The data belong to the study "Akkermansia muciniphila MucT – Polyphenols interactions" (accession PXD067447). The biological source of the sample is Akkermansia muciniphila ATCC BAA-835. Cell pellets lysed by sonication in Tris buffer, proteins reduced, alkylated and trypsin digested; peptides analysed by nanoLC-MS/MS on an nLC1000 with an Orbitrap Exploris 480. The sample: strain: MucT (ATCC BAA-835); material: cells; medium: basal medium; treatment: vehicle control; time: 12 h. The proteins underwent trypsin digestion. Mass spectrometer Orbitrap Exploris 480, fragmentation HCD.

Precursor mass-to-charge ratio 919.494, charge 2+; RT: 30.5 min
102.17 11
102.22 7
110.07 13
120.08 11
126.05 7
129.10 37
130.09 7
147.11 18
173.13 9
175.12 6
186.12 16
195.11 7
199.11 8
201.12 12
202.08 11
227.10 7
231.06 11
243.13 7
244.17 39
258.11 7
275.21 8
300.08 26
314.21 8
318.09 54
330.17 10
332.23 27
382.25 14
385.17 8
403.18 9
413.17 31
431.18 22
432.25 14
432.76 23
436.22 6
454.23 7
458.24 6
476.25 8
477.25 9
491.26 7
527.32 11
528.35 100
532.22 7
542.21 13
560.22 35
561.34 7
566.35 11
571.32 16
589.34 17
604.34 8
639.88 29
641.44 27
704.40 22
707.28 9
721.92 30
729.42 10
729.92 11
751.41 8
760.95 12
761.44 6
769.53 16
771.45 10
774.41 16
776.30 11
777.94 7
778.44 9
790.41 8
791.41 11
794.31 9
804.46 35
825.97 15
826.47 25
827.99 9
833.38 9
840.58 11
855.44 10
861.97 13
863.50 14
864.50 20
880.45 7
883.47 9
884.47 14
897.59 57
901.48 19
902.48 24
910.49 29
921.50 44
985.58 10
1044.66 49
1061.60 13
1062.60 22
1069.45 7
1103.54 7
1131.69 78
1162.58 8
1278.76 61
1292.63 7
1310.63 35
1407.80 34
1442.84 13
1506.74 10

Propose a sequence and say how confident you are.
DDSLEFSFGAKLPVGKK
Confidence: confident

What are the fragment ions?
y5 528.35
y11 1131.69
y12 1278.76
y9 897.59
b3 318.09
y10 1044.66
y1-H2O 129.10
b5 560.22
b12 1310.63
y15^2+ 804.46
y13 1407.80
b4-H2O 413.17
p-H2O^2+ 910.49
y12^2+ 639.88
y3 332.23
y6 641.44
b3-H2O 300.08
y13^2+ 704.40
b4 431.18
y1 147.11
y7 769.53
internal GK 186.12
internal PVGK 382.25
b5-H2O 542.21
y16^2+ 861.97
internal SL 201.12
y14^2+ 760.95
b2 231.06
imm F 120.08
y11^2+ 566.35
internal SLE 330.17
b14 1506.74
internal SL-CO 173.13
b7 794.31
a4 403.18
y2 275.21
b12-H2O 1292.63
a5 532.22
y1-NH3 130.09
internal LE 243.13
b10 1069.45

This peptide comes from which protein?
Beta-hexosaminidase Amuc_2136 (Amuc_2136, B2UPR7), residues 666 to 682.